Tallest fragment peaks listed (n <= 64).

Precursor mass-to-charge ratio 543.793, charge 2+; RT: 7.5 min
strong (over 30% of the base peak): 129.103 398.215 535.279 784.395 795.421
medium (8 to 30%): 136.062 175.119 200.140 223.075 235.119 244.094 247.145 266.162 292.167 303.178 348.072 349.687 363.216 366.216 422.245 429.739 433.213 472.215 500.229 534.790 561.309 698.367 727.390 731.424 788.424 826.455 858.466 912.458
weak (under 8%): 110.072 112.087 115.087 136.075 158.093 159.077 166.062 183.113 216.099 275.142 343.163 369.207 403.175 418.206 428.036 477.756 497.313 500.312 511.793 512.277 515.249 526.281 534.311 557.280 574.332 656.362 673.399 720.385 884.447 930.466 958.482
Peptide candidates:
1) KYPHKPIM[Oxidation]G (99%)
Formula: C50H79N13O12S | Calculated mass: 1085.5692 Da | Protein: Acetyltransferase (SAMN02745219_01243, A0A1M6ELP2) | Specificity: one end was not made by the enzyme | Residues the ladder does not order: P6-I7, M8-G9
Assigned peaks: H immonium (110.072) | Y immonium (136.075) | y2-CH4SO+ (159.077) | y2+ (223.075) | b2-NH3+ (275.142) | b2+ (292.167) | y6++ (349.687) | PHK internal (363.216) | y7-CH4SO++ (366.216) | y7++ (398.215) | y4+ (433.213) | y5-CH4SO+ (497.313) | parent-CH4SO++ (511.793) | b4+ (526.281) | parent-H2O++ (534.790) | parent-NH3++ (535.279) | y5+ (561.309) | y6+ (698.367) | PHKPIM[Oxidation] internal (720.385) | y7-CH4SO+ (731.424) | y7+ (795.421) | y8+ (958.482)

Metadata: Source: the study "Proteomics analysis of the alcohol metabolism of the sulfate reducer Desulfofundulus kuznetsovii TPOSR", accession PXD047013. The sample was taken from Desulfofundulus sp. TPOSR. Sample conditions: strain: TPOSR (DSM 110707); genome: GCF_011393055.1; material: cells; treatment: lactate (20 mM) as electron donor; time: mid-exponential phase. Enzyme: trypsin. Acquired on Orbitrap Exploris 480 with HCD.